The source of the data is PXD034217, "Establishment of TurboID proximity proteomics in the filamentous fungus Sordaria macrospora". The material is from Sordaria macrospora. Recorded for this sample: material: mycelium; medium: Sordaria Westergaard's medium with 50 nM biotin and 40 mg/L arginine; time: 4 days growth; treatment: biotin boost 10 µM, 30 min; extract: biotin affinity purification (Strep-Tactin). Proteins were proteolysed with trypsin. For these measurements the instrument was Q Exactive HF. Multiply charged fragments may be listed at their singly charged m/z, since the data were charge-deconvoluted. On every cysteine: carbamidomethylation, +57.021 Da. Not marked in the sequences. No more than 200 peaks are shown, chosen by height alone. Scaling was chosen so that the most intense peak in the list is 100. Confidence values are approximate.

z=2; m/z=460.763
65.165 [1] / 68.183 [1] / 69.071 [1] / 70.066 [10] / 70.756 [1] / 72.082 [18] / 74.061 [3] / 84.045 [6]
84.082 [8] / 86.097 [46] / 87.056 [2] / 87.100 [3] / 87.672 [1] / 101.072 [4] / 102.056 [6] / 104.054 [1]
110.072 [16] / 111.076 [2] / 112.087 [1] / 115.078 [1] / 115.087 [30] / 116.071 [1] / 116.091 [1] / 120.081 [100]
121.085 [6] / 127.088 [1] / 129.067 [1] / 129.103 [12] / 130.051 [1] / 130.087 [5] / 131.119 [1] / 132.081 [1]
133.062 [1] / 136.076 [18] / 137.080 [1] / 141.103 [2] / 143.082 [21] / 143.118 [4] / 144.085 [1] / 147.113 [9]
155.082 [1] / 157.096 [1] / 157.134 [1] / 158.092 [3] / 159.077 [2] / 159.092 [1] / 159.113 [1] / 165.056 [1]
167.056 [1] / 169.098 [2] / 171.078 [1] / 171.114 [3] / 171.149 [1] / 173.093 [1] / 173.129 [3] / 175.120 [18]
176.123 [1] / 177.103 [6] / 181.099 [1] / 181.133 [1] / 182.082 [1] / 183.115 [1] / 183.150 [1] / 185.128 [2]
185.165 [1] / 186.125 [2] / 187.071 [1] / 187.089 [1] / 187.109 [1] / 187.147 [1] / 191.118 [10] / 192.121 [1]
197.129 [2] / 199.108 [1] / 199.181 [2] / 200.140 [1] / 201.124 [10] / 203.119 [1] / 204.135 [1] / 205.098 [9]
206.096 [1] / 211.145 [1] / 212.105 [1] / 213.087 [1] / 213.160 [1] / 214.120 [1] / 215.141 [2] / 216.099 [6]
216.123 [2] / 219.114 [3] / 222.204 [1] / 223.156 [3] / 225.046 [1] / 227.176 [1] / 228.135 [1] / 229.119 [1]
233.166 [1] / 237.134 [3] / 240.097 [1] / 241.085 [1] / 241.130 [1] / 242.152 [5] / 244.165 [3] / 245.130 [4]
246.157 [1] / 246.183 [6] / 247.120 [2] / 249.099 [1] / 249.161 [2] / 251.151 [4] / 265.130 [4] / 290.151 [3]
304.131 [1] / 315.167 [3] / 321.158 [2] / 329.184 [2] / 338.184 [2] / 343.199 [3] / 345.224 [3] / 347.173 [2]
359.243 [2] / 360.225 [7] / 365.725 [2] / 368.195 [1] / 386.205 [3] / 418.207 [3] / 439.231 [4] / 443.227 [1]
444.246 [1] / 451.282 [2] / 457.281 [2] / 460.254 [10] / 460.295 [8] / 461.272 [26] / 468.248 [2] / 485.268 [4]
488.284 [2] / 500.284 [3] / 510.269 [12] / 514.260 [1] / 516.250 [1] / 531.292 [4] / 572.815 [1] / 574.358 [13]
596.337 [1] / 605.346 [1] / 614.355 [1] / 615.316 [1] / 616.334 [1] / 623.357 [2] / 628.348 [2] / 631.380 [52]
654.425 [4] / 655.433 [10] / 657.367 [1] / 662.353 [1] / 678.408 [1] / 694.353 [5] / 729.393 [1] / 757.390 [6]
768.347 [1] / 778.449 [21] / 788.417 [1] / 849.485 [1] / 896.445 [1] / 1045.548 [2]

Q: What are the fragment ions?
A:
72.082,imm V
74.061,imm T
84.082,imm K-NH3
86.097,imm L/I
87.056,imm N
87.100,imm L/I 13C
115.087,a2+
116.091,a2+ 13C
120.081,imm F
121.085,imm F 13C
129.103,y1-H2O+
130.087,y1-NH3+
143.082,b2+
143.118,int. GI-CO
144.085,b2+ 13C
147.113,y1+
171.114,int. GI
177.103,int. FG-CO
186.125,int. NV-CO
187.147,int. IT-CO
191.118,int. AF-CO
192.121,int. AF-CO 13C
197.129,int. IT-H2O
205.098,int. FG
214.120,int. NV
215.141,int. IT
216.099,int. TN
219.114,int. AF
246.183,y2+
290.151,b3+
315.167,int. TNV
329.184,int. ITN
343.199,y3-NH3+
347.173,b4+
360.225,y3+
386.205,int. GITN
444.246,y4-NH3+
574.358,y5+
614.355,y6-NH3+
631.380,y6+
757.390,b8-NH3+
778.449,y7+
849.485,y8+

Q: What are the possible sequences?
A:
  AAFGITNVK (99%)

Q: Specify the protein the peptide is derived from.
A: Band 7 domain-containing protein (SMACR_08263, A0A8S8ZQP6), residues 173 to 181.

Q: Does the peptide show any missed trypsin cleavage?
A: Missed cleavages: none.